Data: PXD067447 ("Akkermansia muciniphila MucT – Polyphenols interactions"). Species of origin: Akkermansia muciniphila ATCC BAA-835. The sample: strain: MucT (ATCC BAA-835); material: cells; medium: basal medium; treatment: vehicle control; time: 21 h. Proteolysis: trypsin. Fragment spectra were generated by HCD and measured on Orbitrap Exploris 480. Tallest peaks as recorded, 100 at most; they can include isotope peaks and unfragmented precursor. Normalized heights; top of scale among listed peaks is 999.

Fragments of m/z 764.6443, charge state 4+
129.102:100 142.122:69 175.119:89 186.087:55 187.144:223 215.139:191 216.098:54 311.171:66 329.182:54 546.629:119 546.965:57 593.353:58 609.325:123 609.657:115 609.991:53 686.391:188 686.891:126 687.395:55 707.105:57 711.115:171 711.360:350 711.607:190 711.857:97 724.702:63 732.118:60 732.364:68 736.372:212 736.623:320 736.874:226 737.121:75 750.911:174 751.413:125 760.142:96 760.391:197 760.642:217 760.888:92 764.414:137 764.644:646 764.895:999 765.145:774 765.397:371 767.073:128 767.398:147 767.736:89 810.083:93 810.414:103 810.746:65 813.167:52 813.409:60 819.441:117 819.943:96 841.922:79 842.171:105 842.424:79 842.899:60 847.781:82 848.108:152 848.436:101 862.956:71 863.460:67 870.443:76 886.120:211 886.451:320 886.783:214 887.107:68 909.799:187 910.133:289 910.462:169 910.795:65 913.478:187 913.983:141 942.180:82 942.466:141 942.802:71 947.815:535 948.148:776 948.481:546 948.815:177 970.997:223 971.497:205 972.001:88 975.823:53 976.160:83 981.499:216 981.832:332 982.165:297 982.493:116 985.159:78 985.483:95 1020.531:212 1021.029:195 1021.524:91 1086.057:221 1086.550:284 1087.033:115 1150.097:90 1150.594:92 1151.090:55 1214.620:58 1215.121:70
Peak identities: 175.119 y1, 186.087 internal NA, 187.144 a2, 215.139 b2, 216.098 internal TN, 311.171 b3-H2O, 329.182 b3, 546.629 y13(3+), 546.965 y13(3+) M+1, 593.353 y10(2+), 609.325 y15(3+), 609.657 y15(3+) M+1, 609.991 y15(3+) M+2, 686.391 y11(2+), 686.891 y11(2+) M+1, 687.395 y11(2+) M+2, 711.115 y24(4+), 711.360 y24(4+) M+1, 711.607 y24(4+) M+2, 711.857 y24(4+) M+3, 736.372 y25(4+), 736.623 y25(4+) M+1, 736.874 y25(4+) M+2, 737.121 y25(4+) M+3, 750.911 y12(2+), 751.413 y12(2+) M+1, 760.142 precursor-H2O(4+), 760.391 precursor-NH3(4+), 760.642 precursor-NH3(4+) M+1, 760.888 precursor-NH3(4+) M+2, 764.644 precursor(4+), 764.895 precursor(4+) M+1, 765.145 precursor(4+) M+2, 765.397 precursor(4+) M+3, 767.073 y19(3+), 810.083 y20(3+), 810.414 y20(3+) M+1, 810.746 y20(3+) M+2, 819.441 y13(2+), 819.943 y13(2+) M+1, 842.899 b15(2+), 847.781 y21(3+), 848.108 y21(3+) M+1, 848.436 y21(3+) M+2, 862.956 y14(2+), 863.460 y14(2+) M+1, 886.120 y22(3+), 886.451 y22(3+) M+1, 886.783 y22(3+) M+2, 909.799 y23(3+), 910.133 y23(3+) M+1, 910.462 y23(3+) M+2, 910.795 y23(3+) M+3, 913.478 y15(2+), 913.983 y15(2+) M+1, 947.815 y24(3+), 948.148 y24(3+) M+1, 948.481 y24(3+) M+2, 948.815 y24(3+) M+3, 970.997 y16(2+), 971.497 y16(2+) M+1, 972.001 y16(2+) M+2, 981.499 y25(3+), 981.832 y25(3+) M+1, 982.165 y25(3+) M+2, 982.493 y25(3+) M+3, 1020.531 y17(2+), 1021.029 y17(2+) M+1, 1021.524 y17(2+) M+2, 1086.057 y18(2+), 1086.550 y18(2+) M+1, 1150.097 y19(2+), 1150.594 y19(2+) M+1, 1151.090 y19(2+) M+2, 1214.620 y20(2+), 1215.121 y20(2+) M+1
Possible peptides:
- LTNADLEKMVDTSHEWIIERTGIVER, secure, 99%
Modified residues: none; Molecular formula: C132H215N37O44S; Mass error: +1.2 ppm; Share of listed intensity explained: 88%; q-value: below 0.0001; From protein: Beta-ketoacyl-[acyl-carrier-protein] synthase III (fabH, B2UPJ0); Location: 28-53; Measured neutral mass: 3054.548 Da